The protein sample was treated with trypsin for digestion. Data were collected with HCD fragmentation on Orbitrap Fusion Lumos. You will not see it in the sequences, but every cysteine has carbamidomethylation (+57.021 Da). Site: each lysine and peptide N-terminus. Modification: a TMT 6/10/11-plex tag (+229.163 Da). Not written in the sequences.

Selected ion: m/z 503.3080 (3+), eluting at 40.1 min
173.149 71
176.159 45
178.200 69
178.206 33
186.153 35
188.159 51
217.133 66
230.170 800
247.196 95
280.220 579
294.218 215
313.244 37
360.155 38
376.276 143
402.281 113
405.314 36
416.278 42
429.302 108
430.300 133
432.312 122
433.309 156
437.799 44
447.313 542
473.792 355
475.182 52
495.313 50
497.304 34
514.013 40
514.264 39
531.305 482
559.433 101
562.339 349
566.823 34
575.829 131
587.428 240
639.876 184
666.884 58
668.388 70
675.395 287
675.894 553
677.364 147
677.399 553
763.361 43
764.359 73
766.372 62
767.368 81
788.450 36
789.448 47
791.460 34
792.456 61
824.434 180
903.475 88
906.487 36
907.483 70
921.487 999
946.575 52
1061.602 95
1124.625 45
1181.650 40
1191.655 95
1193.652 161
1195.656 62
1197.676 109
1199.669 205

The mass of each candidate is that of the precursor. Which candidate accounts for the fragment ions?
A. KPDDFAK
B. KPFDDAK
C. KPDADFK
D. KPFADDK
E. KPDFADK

Choice B (KPFDDAK). Count of matched b and y ions: 9 for A, 14 for B, 6 for C, 8 for D and 9 for E.

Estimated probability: 0.99
Annotation: 921.487 = y6, 230.170 = whole tag, 447.313 = y2, 531.305 = b5++, 473.792 = b4++, 562.339 = y3, 587.428 = b1, 294.218 = b1++, 824.434 = y5, 677.364 = y4, 376.276 = y1, 429.302 = y2-H2O, 559.433 = a1, 1061.602 = b5, 903.475 = y6-H2O, 946.575 = b4, 475.182 = int(PFDD), 416.278 = b3++, 360.155 = int(PFD), 566.823 = b6++, 497.304 = prec-H2O+++